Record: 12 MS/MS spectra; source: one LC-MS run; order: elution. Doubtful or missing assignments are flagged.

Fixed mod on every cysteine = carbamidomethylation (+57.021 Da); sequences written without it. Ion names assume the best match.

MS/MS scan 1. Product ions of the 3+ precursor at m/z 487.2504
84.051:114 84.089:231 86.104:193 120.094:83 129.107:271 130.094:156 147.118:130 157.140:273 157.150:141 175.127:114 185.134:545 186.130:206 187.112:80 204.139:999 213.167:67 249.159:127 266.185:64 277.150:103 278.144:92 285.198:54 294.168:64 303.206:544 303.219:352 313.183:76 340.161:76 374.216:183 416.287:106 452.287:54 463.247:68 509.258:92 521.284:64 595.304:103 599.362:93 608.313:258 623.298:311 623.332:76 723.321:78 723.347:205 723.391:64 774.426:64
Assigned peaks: y3 at 374.216, y4 at 521.284, y5 at 608.313, y6 at 723.347, b2 at 294.168, b4 at 509.258, b5 at 623.298, a5 at 595.304
Possible peptides: {"RHTNNIDSFAQR via the M+1 peak": "99%"}
Chemical formula: C60H95N23O20; Calculated mass: 1457.7124 Da

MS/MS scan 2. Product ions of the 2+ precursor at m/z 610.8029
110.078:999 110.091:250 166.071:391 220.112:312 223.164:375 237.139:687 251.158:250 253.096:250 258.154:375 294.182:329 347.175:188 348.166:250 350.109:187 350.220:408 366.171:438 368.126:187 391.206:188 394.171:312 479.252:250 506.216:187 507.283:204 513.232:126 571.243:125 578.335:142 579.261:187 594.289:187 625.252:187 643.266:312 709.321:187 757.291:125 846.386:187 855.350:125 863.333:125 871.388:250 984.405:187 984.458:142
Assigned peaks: y4 at 506.216, y5 at 643.266, y7 at 871.388, y8 at 984.458, b2 at 237.139, b3 at 350.220, b5 at 578.335, y5-H2O at 625.252, int HDD at 368.126
Possible peptides: {"VHLN(deam)LHDDEK": "45%"}

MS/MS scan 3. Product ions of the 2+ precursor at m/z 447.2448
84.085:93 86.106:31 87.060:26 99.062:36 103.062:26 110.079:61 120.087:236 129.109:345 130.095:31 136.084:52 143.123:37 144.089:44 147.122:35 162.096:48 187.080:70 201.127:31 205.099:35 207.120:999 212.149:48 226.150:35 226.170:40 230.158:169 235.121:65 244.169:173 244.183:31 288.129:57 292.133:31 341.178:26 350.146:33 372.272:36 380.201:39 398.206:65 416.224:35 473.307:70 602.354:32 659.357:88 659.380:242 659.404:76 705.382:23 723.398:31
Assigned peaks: y2 at 244.169, y3 at 372.272, y4 at 473.307, y5 at 602.354, y6 at 659.380, b3 at 292.133
Possible peptides: {"SFGETKPK": "70%"}

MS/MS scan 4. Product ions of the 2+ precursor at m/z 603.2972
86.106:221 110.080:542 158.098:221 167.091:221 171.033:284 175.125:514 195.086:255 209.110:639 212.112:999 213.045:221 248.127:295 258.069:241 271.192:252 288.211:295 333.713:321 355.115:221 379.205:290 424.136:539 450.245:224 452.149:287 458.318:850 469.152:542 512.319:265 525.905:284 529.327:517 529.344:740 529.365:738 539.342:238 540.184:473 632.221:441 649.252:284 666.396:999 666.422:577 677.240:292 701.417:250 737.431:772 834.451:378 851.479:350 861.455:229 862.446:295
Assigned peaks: y5 at 529.344, y6 at 666.396, y7 at 737.431, y8 at 851.479, b4 at 469.152, b5 at 540.184, b6 at 677.240, y5-NH3 at 512.319, y8-NH3 at 834.451, int HAGI at 379.205
Possible peptides: {"CN(-nh3)PNAHAGIIR": "25%", "CNPN(-nh3)AHAGIIR": "10%"}

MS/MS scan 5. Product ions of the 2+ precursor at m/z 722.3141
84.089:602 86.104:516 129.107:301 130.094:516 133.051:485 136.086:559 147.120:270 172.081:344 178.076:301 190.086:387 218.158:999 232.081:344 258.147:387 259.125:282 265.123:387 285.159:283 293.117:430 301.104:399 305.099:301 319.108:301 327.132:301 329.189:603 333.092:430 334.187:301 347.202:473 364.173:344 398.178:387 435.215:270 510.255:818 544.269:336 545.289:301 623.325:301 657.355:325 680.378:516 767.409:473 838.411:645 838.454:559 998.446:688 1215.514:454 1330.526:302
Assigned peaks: y4 at 510.255, y9 at 998.446, y11 at 1215.514, y12 at 1330.526, a3 at 258.147
Possible peptides: {"LN(deam)GCCASGLYEAK": "60%"}

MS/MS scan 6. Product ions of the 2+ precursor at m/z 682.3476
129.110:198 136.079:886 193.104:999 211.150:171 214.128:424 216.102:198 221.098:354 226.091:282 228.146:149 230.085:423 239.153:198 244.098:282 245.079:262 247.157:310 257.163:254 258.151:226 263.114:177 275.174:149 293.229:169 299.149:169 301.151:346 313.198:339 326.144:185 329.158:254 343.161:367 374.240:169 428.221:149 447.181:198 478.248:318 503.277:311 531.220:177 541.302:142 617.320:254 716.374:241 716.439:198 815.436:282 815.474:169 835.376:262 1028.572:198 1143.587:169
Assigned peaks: y2 at 275.174, y3 at 374.240, y4 at 503.277, y5 at 617.320, y7 at 815.474, y10 at 1028.572, y11 at 1143.587, y2-H2O at 257.163, b6-H2O at 531.220
Possible peptides: {"GYDGGVVVNEVQK": "90%"}
Chemical formula: C59H94N16O21; Calculated mass: 1362.6779 Da; Specificity: one end was not made by the enzyme

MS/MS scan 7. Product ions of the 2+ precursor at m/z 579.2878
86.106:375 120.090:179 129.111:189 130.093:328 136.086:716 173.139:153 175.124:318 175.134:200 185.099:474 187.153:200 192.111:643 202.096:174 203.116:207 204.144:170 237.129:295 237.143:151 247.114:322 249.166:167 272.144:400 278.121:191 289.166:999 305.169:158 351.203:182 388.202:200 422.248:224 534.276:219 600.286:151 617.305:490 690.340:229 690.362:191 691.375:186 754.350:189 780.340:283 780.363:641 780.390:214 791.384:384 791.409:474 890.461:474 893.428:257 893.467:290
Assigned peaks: y2 at 289.166, y5 at 617.305, y6 at 780.363
Possible peptides: {"YTIYNVN(deam)NR": "50%", "YTIYN(deam)VNNR": "10%", "YTIYNVNN(deam)R": "5%"}

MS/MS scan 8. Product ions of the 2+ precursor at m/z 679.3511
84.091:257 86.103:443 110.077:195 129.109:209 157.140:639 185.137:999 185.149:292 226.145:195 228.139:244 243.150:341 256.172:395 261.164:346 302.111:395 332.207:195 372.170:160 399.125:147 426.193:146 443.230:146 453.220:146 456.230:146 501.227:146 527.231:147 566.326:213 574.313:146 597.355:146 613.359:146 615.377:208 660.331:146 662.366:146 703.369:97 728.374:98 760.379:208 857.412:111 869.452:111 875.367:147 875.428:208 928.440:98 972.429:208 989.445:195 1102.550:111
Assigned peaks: y5 at 574.313, y6 at 703.369, y7 at 760.379, y9 at 989.445, y10 at 1102.550, y4-H2O at 443.230, y8-H2O at 857.412, y9-NH3 at 972.429
Possible peptides: {"ALALNN(deam)GEIEANK": "65%", "ALALN(deam)NGEIEANK": "10%"}

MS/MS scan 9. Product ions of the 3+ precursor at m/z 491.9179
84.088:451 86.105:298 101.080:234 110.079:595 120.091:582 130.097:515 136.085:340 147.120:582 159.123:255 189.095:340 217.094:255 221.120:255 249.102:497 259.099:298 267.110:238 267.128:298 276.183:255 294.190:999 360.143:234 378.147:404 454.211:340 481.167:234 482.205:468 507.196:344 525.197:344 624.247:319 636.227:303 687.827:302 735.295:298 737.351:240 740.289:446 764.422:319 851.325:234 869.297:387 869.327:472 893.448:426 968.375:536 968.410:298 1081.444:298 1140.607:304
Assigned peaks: y6 at 764.422, y7 at 893.448, y11 2+ at 687.827, b8 at 968.410
Possible peptides: {"VSEQHEEEVLFK": "55%"}

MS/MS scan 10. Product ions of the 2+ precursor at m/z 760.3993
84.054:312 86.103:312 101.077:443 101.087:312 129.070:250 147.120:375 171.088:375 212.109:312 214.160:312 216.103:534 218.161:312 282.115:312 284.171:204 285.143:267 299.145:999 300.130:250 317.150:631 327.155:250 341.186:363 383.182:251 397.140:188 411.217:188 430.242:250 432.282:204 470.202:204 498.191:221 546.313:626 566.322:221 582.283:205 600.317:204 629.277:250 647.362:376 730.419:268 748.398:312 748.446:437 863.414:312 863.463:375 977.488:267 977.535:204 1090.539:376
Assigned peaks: no assignments
Possible peptides: no peptide assigned

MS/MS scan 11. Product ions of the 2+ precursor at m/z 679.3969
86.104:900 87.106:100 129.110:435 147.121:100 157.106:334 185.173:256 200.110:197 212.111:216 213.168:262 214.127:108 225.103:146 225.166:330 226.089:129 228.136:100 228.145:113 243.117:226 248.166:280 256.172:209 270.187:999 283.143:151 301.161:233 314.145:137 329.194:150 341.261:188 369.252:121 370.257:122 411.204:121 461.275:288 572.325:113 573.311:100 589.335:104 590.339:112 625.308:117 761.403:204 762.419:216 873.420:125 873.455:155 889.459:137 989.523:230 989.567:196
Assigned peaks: y2 at 248.166, y4 at 461.275, y5 at 589.335, b4 at 369.252
Possible peptides: {"GVLVVQ(deam)TAQNVTK": "55%", "GVLVVQTAQ(deam)NVTK": "15%", "GVLVVQTAQNVTK via the M+1 peak": "5%"}

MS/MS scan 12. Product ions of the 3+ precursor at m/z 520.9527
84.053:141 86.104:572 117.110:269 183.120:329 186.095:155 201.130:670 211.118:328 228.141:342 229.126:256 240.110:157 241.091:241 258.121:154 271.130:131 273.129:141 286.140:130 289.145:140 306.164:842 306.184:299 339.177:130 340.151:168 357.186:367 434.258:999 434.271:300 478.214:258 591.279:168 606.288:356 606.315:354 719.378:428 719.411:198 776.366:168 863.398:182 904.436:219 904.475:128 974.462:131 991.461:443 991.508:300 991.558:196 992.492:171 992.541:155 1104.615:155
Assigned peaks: y3 at 434.258, y8 at 904.475, y9 at 991.508, b3-NH3 at 340.151, int LGD at 286.140
Possible peptides: {"VQEVLSGQLGDMRK via the M+1 peak": "90%"}
Chemical formula: C65H114N20O22S; Calculated mass: 1558.8137 Da

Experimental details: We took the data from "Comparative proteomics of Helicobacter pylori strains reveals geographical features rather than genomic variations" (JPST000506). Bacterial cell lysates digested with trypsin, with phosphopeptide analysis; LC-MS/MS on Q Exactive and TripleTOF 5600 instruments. Recorded for this sample: organism: Helicobacter pylori. Protease for the digest: trypsin.